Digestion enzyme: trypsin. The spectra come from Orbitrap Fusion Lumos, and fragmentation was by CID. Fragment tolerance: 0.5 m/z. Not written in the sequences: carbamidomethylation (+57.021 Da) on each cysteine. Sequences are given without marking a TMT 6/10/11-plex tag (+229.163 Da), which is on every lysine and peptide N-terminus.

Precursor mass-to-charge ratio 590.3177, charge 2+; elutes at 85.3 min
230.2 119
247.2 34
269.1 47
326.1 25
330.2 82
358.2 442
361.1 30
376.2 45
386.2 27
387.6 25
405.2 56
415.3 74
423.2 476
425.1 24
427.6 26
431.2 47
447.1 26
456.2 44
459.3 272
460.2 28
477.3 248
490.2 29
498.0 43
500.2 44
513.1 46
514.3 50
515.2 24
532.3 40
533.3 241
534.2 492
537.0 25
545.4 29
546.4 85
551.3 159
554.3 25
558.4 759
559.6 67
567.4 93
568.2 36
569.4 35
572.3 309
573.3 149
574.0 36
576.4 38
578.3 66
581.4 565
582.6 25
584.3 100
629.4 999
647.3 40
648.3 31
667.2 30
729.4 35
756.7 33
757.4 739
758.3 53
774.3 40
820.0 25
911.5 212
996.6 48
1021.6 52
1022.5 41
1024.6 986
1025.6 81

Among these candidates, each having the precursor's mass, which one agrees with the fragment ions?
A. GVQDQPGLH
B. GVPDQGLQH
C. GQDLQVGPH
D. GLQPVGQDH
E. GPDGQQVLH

Pick A, GVQDQPGLH.

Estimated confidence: 0.99
Marked peaks: 269.1 is y2, 326.1 is y3, 358.2 is a2, 386.2 is b2, 405.2 is y4-H2O, 423.2 is y4, 514.3 is b3, 533.3 is y5-H2O, 534.2 is y5-NH3, 551.3 is y5, 581.4 is parent-H2O 2+, 629.4 is b4, 729.4 is a5, 757.4 is b5, 758.3 is b5 isotope, 911.5 is b7, 996.6 is a8, 1024.6 is b8, 1025.6 is b8 isotope